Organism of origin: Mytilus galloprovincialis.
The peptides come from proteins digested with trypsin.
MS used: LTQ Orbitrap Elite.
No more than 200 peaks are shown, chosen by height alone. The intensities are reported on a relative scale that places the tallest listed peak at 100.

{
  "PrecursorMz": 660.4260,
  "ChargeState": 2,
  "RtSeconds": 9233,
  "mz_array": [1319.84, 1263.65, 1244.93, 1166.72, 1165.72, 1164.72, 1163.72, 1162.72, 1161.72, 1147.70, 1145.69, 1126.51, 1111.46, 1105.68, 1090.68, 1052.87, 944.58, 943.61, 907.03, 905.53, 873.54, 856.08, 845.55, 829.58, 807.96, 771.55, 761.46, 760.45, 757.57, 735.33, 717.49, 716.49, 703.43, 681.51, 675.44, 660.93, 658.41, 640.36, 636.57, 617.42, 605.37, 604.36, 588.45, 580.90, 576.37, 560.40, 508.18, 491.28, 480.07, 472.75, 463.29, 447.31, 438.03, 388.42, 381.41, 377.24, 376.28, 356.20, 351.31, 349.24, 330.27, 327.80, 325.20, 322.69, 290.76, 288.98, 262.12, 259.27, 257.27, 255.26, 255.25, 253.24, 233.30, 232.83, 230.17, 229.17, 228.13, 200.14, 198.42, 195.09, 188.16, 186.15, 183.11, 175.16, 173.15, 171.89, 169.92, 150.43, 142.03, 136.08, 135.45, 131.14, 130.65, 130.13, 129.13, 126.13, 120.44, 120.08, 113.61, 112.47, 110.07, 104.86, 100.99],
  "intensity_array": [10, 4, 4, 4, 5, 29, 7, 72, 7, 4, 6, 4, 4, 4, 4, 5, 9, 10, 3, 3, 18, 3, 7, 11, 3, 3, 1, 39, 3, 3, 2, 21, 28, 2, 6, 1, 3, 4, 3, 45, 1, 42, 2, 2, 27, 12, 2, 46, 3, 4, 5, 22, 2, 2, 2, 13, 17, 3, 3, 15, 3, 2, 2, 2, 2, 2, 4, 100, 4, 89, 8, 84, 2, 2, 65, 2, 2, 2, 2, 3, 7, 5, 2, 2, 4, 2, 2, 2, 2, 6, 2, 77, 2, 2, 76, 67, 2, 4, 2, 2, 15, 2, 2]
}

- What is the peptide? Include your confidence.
  [TMT6plex]-FNLVGLAK[TMT6plex]
Match confidence: high

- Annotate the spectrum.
  * 131.14 = reporter ion
* 129.13 = reporter ion
* 126.13 = reporter ion
* 230.17 = tag ion
* 491.28 = b2+
* 617.42 = y4+
* 604.36 = b3+
* 760.45 = b5+
* 703.43 = b4+
* 576.37 = a3+
* 447.31 = y2+
* 716.49 = y5+
* 873.54 = b6+
* 376.28 = y1+
* 349.24 = a1+
* 377.24 = b1+
* 560.40 = y3+
* 829.58 = y6+
* 1319.84 = precursor+
* 943.61 = y7+
* 944.58 = b7+
* 845.55 = a6+
* 675.44 = a4+
* 463.29 = a2+
* 120.08 = imm. F
* 717.49 = y5+ isotope
* 130.13 = reporter ion
* 761.46 = b5+ isotope
* 605.37 = b3+ isotope

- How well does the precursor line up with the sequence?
  Using the theoretical m/z of 660.4262, one obtains an error of -0.3 ppm.

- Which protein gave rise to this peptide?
  Tubulin polymerization-promoting protein family member 3 (MGAL_10B070910, A0A8B6EIH5), residues 17 to 24.